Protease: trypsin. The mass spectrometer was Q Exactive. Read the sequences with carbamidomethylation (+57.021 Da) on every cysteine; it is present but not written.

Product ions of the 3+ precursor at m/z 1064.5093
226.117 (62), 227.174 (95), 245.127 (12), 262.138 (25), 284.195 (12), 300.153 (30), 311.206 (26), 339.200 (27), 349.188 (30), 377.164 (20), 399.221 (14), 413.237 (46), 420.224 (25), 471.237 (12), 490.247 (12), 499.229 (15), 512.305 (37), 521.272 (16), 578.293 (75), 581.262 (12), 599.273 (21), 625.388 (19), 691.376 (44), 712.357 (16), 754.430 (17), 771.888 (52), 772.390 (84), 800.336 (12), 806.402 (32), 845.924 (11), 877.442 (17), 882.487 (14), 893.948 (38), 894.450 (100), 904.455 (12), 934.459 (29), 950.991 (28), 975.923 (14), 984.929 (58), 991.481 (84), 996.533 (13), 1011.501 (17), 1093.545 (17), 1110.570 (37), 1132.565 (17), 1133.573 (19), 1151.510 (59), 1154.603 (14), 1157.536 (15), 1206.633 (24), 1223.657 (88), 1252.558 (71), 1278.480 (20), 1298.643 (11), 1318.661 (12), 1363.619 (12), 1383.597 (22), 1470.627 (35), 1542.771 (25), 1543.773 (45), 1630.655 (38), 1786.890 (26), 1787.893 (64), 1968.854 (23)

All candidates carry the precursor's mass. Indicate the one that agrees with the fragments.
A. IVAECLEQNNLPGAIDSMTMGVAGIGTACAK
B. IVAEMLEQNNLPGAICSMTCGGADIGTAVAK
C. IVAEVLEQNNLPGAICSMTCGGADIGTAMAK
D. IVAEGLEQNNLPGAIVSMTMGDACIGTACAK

C
The number of matched b and y ions is 2 for A, 2 for B, 25 for C and 2 for D.

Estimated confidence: 0.99
Assignments: 349.188 (y3); 420.224 (y4); 521.272 (y5); 578.293 (y6); 691.376 (y7); 806.402 (y8); 877.442 (y9); 934.459 (y10); 991.481 (y11); 1151.510 (y12); 1252.558 (y13); 1383.597 (y14); 1470.627 (y15); 1630.655 (y16); 1968.854 (y20); 984.929 (y20^2); 284.195 (b3); 413.237 (b4); 512.305 (b5); 625.388 (b6); 754.430 (b7); 882.487 (b8); 996.533 (b9); 1110.570 (b10); 1223.657 (b11); 975.923 (y20-H2O^2); 1093.545 (b10-NH3); 1206.633 (b11-NH3); 226.117 (int. PGA); 300.153 (int. VAE); 339.200 (int. LPGA); 399.221 (int. VAEV); 499.229 (int. PGAIC)